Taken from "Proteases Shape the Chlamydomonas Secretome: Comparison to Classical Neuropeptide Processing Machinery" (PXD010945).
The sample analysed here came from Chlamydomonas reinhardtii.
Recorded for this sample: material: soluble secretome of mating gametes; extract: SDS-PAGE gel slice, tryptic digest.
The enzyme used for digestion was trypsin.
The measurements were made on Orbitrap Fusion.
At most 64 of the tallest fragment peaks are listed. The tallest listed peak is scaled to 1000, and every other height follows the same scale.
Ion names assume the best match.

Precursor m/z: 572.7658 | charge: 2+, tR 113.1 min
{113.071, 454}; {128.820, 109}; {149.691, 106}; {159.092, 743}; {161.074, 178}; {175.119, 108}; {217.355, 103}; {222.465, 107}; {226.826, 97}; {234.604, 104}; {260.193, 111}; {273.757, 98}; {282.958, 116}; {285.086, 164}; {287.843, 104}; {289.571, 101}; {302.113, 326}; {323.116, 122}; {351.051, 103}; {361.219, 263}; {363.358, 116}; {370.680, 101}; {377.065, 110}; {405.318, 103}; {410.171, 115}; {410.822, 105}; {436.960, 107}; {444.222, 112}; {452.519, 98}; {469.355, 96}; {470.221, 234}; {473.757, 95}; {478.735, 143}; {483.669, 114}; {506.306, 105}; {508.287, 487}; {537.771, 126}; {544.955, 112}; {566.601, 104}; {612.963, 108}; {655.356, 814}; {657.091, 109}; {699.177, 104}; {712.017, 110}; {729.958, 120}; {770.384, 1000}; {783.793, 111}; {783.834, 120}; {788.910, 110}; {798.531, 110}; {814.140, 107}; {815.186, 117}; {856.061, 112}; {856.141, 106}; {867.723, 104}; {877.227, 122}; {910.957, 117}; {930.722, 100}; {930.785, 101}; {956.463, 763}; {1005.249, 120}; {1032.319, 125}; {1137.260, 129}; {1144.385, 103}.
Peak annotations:
| m/z | ion |
|---|---|
| 175.12 | y1 |
| 361.22 | y3 |
| 508.29 | y4 |
| 655.36 | y5 |
| 770.38 | y6 |
| 956.46 | y7 |
| 478.74 | y7++ |
| 470.22 | y7-NH3++ |
| 161.07 | a2 |
| 302.11 | WD internal |
| 410.17 | DFF internal |
| 159.09 | imm(W) |
Proposed peptides:
1. GMWDFFVSR (confidence 0.99)
Mods: none
Chemical formula: C54H73N13O13S
Monoisotopic mass: 1143.5172 Da
Mass error: -0.1 ppm
Matched intensity: 46%
Bond coverage: 6 of 8
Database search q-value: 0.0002
From protein: Crossover junction endonuclease MUS81-like HHH domain-containing protein (CHLRE_09g388726v5, A0A2K3DDZ0)
Location: 183-191
Taxon: Chlamydomonas reinhardtii
Measured neutral mass: 1143.517 Da
Residues the ladder does not order: G1-M2, V7-S8